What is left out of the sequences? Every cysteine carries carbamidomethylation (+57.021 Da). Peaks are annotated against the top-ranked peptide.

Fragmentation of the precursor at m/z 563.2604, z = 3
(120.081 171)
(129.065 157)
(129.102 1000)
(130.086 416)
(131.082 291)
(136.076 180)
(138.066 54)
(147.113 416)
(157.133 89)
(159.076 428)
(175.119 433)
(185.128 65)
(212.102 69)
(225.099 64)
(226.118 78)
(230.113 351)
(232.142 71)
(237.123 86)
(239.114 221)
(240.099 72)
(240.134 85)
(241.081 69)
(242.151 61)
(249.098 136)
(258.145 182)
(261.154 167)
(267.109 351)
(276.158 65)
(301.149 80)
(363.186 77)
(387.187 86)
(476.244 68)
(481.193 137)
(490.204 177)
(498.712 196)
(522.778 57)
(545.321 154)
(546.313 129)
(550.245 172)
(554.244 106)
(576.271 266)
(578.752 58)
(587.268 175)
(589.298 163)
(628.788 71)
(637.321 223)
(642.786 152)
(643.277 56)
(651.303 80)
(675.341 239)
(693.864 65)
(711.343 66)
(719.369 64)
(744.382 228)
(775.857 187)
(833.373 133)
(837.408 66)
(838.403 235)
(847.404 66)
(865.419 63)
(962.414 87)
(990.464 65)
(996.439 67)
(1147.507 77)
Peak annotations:
| m/z | ion |
|---|---|
| 129.102 | y1-H2O |
| 147.113 | y1 |
| 130.086 | y1-NH3 |
| 267.109 | b2 |
| 239.114 | a2 |
| 775.857 | y13++ |
| 258.145 | y2-H2O |
| 550.245 | b9++ |
| 120.081 | imm F |
| 589.298 | y5 |
| 642.786 | b11++ |
| 249.098 | b2-H2O |
| 387.187 | y3-NH3 |
| 711.343 | y12++ |
| 276.158 | y2 |
| 578.752 | b10++ |
| 522.778 | y9++ |
Sequences that fit:
- HEDFDRAIDGQQEK (0.99)
Chemical formula: C70H106N22O27; Calculated monoisotopic mass: 1686.7598 Da; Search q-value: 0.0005; Observed mass: 1686.759 Da; Residues the ladder does not order: D3-D5, R6-D9

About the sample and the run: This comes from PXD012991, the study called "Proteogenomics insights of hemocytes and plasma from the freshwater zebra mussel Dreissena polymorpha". Taxon: Dreissena polymorpha. Digestion enzyme: trypsin. Acquired on Q Exactive.